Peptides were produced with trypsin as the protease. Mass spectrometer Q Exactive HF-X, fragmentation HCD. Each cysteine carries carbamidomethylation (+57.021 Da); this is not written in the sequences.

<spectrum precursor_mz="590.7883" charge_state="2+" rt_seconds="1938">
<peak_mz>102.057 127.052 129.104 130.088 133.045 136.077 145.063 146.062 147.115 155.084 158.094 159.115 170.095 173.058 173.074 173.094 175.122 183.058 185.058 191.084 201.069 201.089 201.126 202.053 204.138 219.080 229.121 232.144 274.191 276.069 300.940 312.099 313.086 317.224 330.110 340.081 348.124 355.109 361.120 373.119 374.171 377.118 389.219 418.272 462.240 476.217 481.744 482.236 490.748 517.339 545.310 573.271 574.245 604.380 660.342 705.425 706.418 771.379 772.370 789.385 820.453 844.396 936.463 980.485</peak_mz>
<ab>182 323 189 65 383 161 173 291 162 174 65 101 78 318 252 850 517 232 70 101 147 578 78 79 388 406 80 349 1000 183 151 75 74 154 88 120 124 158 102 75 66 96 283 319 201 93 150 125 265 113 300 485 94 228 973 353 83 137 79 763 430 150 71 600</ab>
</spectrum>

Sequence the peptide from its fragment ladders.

The precursor appears at m/z 590.7883 with charge 2+; its neutral mass is 1179.562 Da.

Reading the y ions from the C-terminus, with water plus a proton (19.018) as the start:
y1 147.115: +128.097 = K
y2 204.138: +57.023 = G
y3 317.224: +113.086 = L/I
y4 418.272: +101.048 = T
y5 517.339: +99.067 = V
y6 604.380: +87.041 = S
y7 705.425: +101.045 = T
y8 820.453: +115.028 = D
y9 980.485: +160.032 = C(+57.02)
Mass difference, last y ion to MH+: 200.08 = tentatively A + E, order unknown

The b ions, taken from the N-terminus, build up from a proton (1.007):
b2 201.089: +200.082 = tentatively A + E, order unknown
b3 361.120: +160.031 = C(+57.02)

Together the steps give (200.082 Da)CDTSVTLGK, with each open stretch written as its mass. Read L as L or I.

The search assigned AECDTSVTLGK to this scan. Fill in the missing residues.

200.082: AE, 200.080 by calculation
Calculated mass 1179.544 Da; observed 1179.562 Da.

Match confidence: 99%
Explained peaks: immonium E 102.057, y1-H2O 129.104, y1-NH3 130.088, immonium C(cam) 133.045, y1 147.115, a2 173.094, b2 201.089, y2 204.138, y3 317.224, b3 361.120, internal CDT 377.118, y4 418.272, y9-H2O++ 481.744, y9-NH3++ 482.236, y9++ 490.748, y5 517.339, y6 604.380, y7 705.425, y8 820.453, y9 980.485